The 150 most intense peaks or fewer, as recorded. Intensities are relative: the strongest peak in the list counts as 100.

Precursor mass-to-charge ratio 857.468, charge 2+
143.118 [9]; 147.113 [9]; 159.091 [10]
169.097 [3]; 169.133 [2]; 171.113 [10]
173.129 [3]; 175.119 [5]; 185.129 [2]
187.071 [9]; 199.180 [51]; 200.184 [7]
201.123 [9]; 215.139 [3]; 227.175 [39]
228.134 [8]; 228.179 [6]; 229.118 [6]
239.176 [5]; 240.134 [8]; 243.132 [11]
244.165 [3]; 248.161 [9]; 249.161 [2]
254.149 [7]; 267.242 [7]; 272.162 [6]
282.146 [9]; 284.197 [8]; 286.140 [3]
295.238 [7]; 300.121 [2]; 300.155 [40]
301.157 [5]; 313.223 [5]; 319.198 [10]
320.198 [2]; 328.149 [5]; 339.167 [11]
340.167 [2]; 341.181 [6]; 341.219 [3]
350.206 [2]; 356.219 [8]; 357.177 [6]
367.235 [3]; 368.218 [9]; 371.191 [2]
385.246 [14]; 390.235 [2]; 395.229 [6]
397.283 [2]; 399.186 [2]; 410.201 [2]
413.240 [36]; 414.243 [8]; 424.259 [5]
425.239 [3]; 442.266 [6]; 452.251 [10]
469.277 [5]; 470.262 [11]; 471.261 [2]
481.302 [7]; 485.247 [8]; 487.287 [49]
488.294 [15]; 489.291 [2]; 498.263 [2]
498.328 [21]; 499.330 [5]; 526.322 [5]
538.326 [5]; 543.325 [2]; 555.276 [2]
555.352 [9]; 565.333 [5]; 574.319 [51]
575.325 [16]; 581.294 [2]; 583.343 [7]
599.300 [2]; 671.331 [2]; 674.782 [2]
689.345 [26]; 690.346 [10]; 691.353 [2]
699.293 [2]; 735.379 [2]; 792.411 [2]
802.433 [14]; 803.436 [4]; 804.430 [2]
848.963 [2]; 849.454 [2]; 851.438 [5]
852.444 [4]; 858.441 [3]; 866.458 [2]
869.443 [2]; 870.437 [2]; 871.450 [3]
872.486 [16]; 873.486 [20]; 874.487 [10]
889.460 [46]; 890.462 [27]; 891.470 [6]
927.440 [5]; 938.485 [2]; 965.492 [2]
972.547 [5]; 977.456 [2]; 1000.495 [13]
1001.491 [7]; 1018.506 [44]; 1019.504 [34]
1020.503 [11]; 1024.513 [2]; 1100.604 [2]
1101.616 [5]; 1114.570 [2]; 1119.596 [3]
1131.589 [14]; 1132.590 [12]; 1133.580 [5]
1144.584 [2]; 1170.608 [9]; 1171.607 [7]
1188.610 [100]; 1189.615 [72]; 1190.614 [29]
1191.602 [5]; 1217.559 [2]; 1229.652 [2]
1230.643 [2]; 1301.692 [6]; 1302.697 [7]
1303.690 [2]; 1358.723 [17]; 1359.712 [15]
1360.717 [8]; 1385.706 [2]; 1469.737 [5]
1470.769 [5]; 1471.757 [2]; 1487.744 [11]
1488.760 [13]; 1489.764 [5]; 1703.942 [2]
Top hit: LLEGIGLESLDSPAATK (very strong)
PTMs: none | Theoretical neutral mass: 1712.9196 Da | Bond coverage: 15 of 16 | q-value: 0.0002 | Protein: DnaJ heat shock protein family (Hsp40) member C13 (Dnajc13, A0A8I6AFJ7) | Residues: 2148-2164 | Species: Rattus norvegicus | Order taken from the database: none
Annotated peaks:
  143.118 GI-CO internal
  147.113 y1
  169.097 PA internal
  171.113 GI internal
  173.129 SL-CO internal
  187.071 EG internal
  199.180 a2
  200.184 a2 isotope
  201.123 SL internal
  215.139 LE-CO internal
  227.175 b2
  228.134 GIG internal
  228.179 b2 isotope
  229.118 LD internal
  240.134 PAA internal
  243.132 LE internal
  248.161 y2
  282.146 LEG-H2O internal
  284.197 IGL internal
  300.121 DSP internal
  300.155 LEG internal
  301.157 LEG internal isotope
  319.198 y3
  320.198 y3 isotope
  341.181 PAAT internal
  341.219 GIGL internal
  356.219 b3
  357.177 EGIG internal
  385.246 a4
  390.235 y4
  395.229 b4-H2O
  413.240 b4
  414.243 b4 isotope
  469.277 y5-H2O
  470.262 y5-NH3
  471.261 y5-NH3 isotope
  487.287 y5
  488.294 y5 isotope
  498.328 a5
  499.330 a5 isotope
  526.322 b5
  555.352 a6
  565.333 b6-H2O
  574.319 y6
  575.325 y6 isotope
  583.343 b6
  671.331 y7-H2O
  689.345 y7
  690.346 y7 isotope
  691.353 y7 2nd isotope
  735.379 y15-H2O(2+)
  792.411 y16-NH3(2+)
  802.433 y8
  803.436 y8 isotope
  848.963 precursor-NH3(2+)
  871.450 y9-H2O
  889.460 y9
  890.462 y9 isotope
  891.470 y9 2nd isotope
  1000.495 y10-H2O
  1001.491 y10-H2O isotope
  1018.506 y10
  1019.504 y10 isotope
  1020.503 y10 2nd isotope
  1114.570 y11-NH3
  1131.589 y11
  1132.590 y11 isotope
  1170.608 y12-H2O
  1171.607 y12-H2O isotope
  1188.610 y12
  1189.615 y12 isotope
  1190.614 y12 2nd isotope
  1301.692 y13
  1302.697 y13 isotope
  1303.690 y13 2nd isotope
  1358.723 y14
  1469.737 y15-H2O
  1487.744 y15
  1488.760 y15 isotope
  1489.764 y15 2nd isotope

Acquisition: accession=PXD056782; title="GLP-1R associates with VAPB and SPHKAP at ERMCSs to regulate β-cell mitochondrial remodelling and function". The sample comes from Rattus norvegicus. The digesting enzyme was trypsin. The instrument was Q Exactive, and the fragmentation method was HCD.